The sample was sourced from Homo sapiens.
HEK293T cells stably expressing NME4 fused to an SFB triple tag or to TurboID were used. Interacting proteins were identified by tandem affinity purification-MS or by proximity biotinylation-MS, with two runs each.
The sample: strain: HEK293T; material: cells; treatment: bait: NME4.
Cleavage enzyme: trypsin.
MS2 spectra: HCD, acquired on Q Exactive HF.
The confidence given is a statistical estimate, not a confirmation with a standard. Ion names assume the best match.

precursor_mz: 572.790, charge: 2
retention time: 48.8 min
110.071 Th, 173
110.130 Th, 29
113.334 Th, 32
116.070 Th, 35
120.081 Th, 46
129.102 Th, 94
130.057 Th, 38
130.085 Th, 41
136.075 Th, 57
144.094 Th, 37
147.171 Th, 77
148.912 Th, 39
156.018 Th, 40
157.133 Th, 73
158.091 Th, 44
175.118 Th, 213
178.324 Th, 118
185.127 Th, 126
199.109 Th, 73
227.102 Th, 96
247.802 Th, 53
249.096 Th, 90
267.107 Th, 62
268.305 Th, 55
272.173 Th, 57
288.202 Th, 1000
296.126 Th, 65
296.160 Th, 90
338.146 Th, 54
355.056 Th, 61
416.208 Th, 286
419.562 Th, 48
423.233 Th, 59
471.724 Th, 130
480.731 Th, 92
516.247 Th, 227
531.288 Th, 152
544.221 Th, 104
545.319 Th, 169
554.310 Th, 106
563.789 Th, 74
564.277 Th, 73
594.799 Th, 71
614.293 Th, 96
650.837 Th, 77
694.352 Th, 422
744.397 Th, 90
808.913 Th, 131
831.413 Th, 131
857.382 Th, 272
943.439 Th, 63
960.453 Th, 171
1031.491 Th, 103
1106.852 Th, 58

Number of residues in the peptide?
Residue count: 9.

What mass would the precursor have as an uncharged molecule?
Taking the proton mass 1.00728 off the m/z and then multiplying by 2 gives 1143.565 Da.

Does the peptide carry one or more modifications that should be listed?
No.

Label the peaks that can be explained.
* 175.118 = y1+ +R
* 288.202 = y2+ +L
* 531.288 = y4+ +QD
* 694.352 = y5+ +Y
* 831.413 = y6+ +H
* 416.208 = y6++
* 960.453 = y7+ +E
* 480.731 = y7++
* 1031.491 = y8+ +A
* 516.247 = y8++
* 185.127 = b2+ +LA
* 614.293 = b5+ +EHY
* 857.382 = b7+ +QD
* 158.091 = y1-NH3+
* 471.724 = y7-H2O++
* 296.160 = b3-H2O+
* 157.133 = a2+
* 563.789 = precursor-H2O++
* 564.277 = precursor-NH3++
* 249.096 = int(EH-H2O)
* 267.107 = int(EH)
* 338.146 = int(AEH)
* 110.071 = immonium H
* 136.075 = immonium Y

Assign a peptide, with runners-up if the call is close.
LAEHYQDLR, high

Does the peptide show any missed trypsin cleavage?
It has none.

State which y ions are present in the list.
y1, y2, y4, y5, y6, y7 and y8.